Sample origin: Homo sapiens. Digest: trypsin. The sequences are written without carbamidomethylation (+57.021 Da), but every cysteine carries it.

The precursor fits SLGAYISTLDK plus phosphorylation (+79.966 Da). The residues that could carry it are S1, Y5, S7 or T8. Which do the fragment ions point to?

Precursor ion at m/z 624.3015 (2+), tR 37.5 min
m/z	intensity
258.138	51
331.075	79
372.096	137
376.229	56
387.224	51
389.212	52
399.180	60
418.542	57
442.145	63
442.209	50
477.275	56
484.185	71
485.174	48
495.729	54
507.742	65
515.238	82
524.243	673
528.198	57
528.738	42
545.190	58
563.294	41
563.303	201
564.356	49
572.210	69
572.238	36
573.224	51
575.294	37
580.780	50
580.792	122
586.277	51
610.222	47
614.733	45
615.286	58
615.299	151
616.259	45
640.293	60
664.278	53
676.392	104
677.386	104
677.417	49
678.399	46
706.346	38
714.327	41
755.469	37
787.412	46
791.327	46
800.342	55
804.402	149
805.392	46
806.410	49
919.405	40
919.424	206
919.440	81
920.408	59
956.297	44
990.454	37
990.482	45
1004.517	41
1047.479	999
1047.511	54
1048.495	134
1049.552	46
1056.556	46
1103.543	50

The modification is assigned to Y5: SLGAY[+79.9663]ISTLDK. The ions y5 at 563.303, b5 at 572.210 and y6 at 676.392 fit Y5 and not S7. Localization to Y5 is in line with y5 at 563.303, b5 at 572.210 and y6 at 676.392; localization to T8 is not. Modification at Y5 explains y9^2+ at 524.243, y7 at 919.424 and y9 at 1047.479; modification at S1 does not.

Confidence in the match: firm
Matched peaks:
1047.479,y9
524.243,y9^2+
919.424,y7
563.303,y5
615.299,parent-H2O^2+
372.096,internal-GAY[+79.9663]
676.392,y6
515.238,y9-H2O^2+
572.210,b5
495.729,y8^2+
580.780,y10^2+
990.454,y8